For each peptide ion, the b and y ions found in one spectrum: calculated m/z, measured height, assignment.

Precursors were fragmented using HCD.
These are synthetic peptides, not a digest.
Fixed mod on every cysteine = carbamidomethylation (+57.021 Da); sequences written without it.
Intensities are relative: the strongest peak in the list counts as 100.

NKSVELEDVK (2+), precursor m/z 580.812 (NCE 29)
  147.113 (52) y1
  246.181 (100) y2
  330.177 (20) b3
  361.208 (20) y3
  429.246 (27) b4
  458.225 (4) b8²⁺
  490.251 (21) y4
  523.790 (49) y9²⁺
  558.288 (20) b5
  603.335 (31) y5
  671.372 (13) b6
  732.377 (47) y6
  800.415 (9) b7
  831.446 (84) y7
  915.442 (48) b8
  918.478 (80) y8
  1014.510 (14) b9
  1046.573 (9) y9

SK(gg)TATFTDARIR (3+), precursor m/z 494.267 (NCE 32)
  175.119 (4) y1
  258.174 (23) y4²⁺
  288.203 (1) y2
  330.177 (4) b2
  431.225 (2) b3
  439.746 (4) y7²⁺
  490.270 (10) y8²⁺
  515.341 (4) y4
  525.788 (24) y9²⁺
  576.312 (100) y10²⁺
  630.368 (1) y5
  697.381 (2) y11²⁺
  731.416 (1) y6

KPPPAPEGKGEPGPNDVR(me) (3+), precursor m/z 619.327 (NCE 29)
  189.135 (4) y1
  226.155 (18) b2
  288.203 (64) y2
  307.666 (1) y5²⁺
  323.208 (1) b3
  336.177 (1) y6²⁺
  384.704 (39) y7²⁺
  491.298 (3) b5
  544.790 (16) b11²⁺
  570.294 (5) y11²⁺
  593.317 (2) b12²⁺
  614.326 (8) y5
  621.828 (1) b13²⁺
  671.347 (8) y6
  683.341 (13) y13²⁺
  717.393 (4) b7
  718.860 (4) y14²⁺
  767.386 (25) y15²⁺
  768.400 (47) y7
  774.414 (4) b8
  784.889 (29) b16²⁺
  815.913 (100) y16²⁺
  864.439 (18) y17²⁺
  902.509 (2) b9
  954.464 (9) y9
  1088.573 (15) b11
  1139.580 (1) y11

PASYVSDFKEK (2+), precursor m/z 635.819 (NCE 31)
  147.113 (12) y1
  169.097 (82) b2
  256.129 (49) b3
  276.155 (12) y2
  404.250 (16) y3
  419.193 (30) b4
  426.727 (2) y7²⁺
  518.261 (12) b5
  551.319 (38) y4
  551.774 (16) y9²⁺
  562.767 (5) b10²⁺
  587.293 (17) y10²⁺
  605.293 (3) b6
  666.346 (14) y5
  720.320 (10) b7
  753.378 (75) y6
  852.446 (59) y7
  867.388 (3) b8
  995.483 (4) b9
  1015.509 (33) y8
  1102.542 (100) y9
  1124.526 (5) b10
  1173.579 (45) y10

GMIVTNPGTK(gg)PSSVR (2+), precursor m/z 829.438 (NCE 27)
  175.119 (2) y1
  189.069 (6) b2
  302.153 (30) b3
  401.222 (8) b4
  502.269 (7) b5
  521.786 (19) y9²⁺
  545.304 (24) y5
  578.807 (7) y10²⁺
  616.312 (6) b6
  629.331 (5) y11²⁺
  678.865 (6) y12²⁺
  713.365 (1) b7
  735.407 (3) y13²⁺
  770.387 (1) b8
  787.442 (6) y6
  888.490 (4) y7
  945.511 (9) y8
  1042.564 (100) y9
  1113.572 (4) b10
  1156.607 (28) y10
  1257.655 (32) y11
  1356.723 (8) y12

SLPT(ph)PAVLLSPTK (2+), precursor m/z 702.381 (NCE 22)
  201.123 (2) b2
  345.213 (1) y3
  432.245 (2) y4
  602.323 (100) y11²⁺
  658.413 (2) y6
  925.572 (5) y9
  1203.638 (4) y11

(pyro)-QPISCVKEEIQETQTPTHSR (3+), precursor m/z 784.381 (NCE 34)
  175.119 (25) y1
  200.109 (3) y3²⁺
  209.092 (17) b2
  262.151 (10) y2
  299.159 (16) y5²⁺
  322.176 (6) b3
  349.683 (5) y6²⁺
  399.210 (12) y3
  409.208 (20) b4
  500.258 (16) y4
  527.747 (3) b9²⁺
  569.239 (8) b5
  584.289 (4) b10²⁺
  597.310 (100) y5
  668.307 (9) b6
  698.358 (42) y6
  826.417 (28) y7
  925.445 (19) b8
  926.443 (9) b16²⁺
  927.464 (36) y8
  1054.487 (41) b9
  1056.507 (33) y9
  1167.571 (18) b10
  1184.565 (13) y10
  1297.650 (4) y11

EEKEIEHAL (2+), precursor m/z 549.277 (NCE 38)
  132.102 (50) y1
  203.139 (52) y2
  259.092 (14) b2
  340.198 (100) y3
  387.187 (15) b3
  420.235 (18) y7²⁺
  448.211 (24) b7²⁺
  469.241 (41) y4
  483.730 (24) b8²⁺
  516.230 (24) b4
  582.325 (32) y5
  629.314 (14) b5
  711.367 (50) y6
  758.357 (24) b6
  839.462 (30) y7
  895.416 (6) b7
  966.453 (3) b8
  968.505 (3) y8

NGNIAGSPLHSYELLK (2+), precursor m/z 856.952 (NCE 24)
  147.113 (14) y1
  172.072 (14) b2
  260.197 (14) y2
  286.115 (57) b3
  373.281 (7) y3
  399.199 (50) b4
  470.236 (21) b5
  614.289 (14) b7
  657.856 (21) y12²⁺
  670.815 (14) b13²⁺
  714.398 (21) y13²⁺
  727.357 (14) b14²⁺
  752.419 (21) y6
  771.420 (21) y14²⁺
  799.930 (14) y15²⁺
  889.478 (14) y7
  1099.615 (71) y9
  1186.647 (21) y10
  1243.668 (86) y11
  1314.705 (100) y12
  1340.623 (14) b13
  1427.789 (14) y13
  1453.707 (14) b14
  1566.791 (14) b15

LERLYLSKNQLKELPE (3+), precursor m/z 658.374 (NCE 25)
  245.113 (100) y2
  623.351 (6) b10²⁺
  788.466 (6) b6
  808.462 (6) b13²⁺
  856.477 (12) y7
  865.004 (100) b14²⁺
  865.994 (19) y14²⁺

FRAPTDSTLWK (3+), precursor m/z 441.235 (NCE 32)
  147.113 (27) y1
  188.111 (7) b3²⁺
  223.642 (3) y3²⁺
  236.637 (4) b4²⁺
  274.166 (3) y4²⁺
  304.177 (38) b2
  333.192 (82) y2
  344.674 (4) b6²⁺
  375.214 (100) b3
  388.190 (1) b7²⁺
  446.276 (39) y3
  472.267 (2) b4
  474.245 (1) y8²⁺
  547.324 (30) y4
  573.314 (24) b5
  587.814 (2) y10²⁺
  634.356 (33) y5
  688.341 (39) b6
  749.383 (26) y6
  775.373 (5) b7
  850.430 (4) y7
  876.421 (3) b8